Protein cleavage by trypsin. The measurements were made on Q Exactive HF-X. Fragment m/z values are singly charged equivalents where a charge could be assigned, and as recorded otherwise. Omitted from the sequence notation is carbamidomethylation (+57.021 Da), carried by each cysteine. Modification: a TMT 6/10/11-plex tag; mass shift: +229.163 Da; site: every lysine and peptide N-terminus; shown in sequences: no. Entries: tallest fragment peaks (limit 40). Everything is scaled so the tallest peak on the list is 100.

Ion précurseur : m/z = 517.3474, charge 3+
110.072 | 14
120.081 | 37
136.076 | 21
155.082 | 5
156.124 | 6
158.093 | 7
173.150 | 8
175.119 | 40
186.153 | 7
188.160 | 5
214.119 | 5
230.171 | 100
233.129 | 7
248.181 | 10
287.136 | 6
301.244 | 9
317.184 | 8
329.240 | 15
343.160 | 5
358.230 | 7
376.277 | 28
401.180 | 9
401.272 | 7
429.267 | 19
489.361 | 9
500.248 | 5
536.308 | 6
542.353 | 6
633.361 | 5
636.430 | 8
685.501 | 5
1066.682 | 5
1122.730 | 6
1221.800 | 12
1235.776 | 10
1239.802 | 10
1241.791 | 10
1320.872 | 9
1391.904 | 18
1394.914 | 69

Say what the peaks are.
ion	m/z
whole tag	230.171
imm. F	120.081
y1	376.277
b1	329.240
y6	1221.800
a1	301.244
y2	489.361
y3	636.430
y5	1122.730

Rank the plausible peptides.
VVEKFLK [99%]

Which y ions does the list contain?
y1, y2, y3, y5 and y6.

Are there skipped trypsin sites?
The enzyme failed to cut after K4, giving a count of 1.

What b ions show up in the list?
b1.